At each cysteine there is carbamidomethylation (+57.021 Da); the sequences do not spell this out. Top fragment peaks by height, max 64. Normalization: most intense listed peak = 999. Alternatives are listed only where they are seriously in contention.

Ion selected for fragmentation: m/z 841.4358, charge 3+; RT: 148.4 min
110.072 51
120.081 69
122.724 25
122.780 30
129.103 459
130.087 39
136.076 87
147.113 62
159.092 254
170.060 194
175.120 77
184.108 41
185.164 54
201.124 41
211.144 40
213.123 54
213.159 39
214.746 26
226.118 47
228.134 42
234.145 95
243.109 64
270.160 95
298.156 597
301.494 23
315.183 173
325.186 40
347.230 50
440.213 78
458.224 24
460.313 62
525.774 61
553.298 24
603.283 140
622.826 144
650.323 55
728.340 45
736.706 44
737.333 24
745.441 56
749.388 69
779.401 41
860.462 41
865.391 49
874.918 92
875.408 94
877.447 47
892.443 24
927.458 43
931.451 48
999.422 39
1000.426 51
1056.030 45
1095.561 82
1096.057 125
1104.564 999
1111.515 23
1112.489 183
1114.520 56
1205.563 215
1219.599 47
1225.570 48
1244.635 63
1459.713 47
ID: WKPGSLGTHVQNLDEDGLDLLSK, 0.90
Elemental formula: C111H176N30O37
Calculated mass: 2521.2813 Da
Mass error: +1.7 ppm
Share of listed intensity explained: 56%
Bond coverage: 10 of 22
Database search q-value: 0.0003
From protein: Cyclin-dependent kinase 1 (CDK1, P13863)
Residues: 244-266
Residues whose order the peaks leave open: W1-K2, G4-L6, G7-V10, Q11-E15, G17-D19
Peaks accounted for: 147.113 (y1) | 234.145 (y2) | 347.230 (y3) | 460.313 (y4) | 745.441 (y7) | 860.462 (y8) | 1459.713 (y13) | 927.458 (y17^2+) | 1056.030 (y20^2+) | 1104.564 (y21^2+) | 736.706 (y21^3+) | 315.183 (b2) | 129.103 (y1-H2O) | 130.087 (y1-NH3) | 1095.561 (y21-H2O^2+) | 1096.057 (y21-NH3^2+) | 298.156 (b2-NH3) | 201.124 (int(SL)) | 228.134 (int(VQ)) | 243.109 (int(QN)) | 110.072 (immonium H) | 159.092 (immonium W)

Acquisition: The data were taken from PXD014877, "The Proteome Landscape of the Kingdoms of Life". The sample: organism: Gallus gallus; fraction: high-pH fraction 7. Digestion of the proteins employed trypsin. MS2 spectra: HCD, acquired on Q Exactive.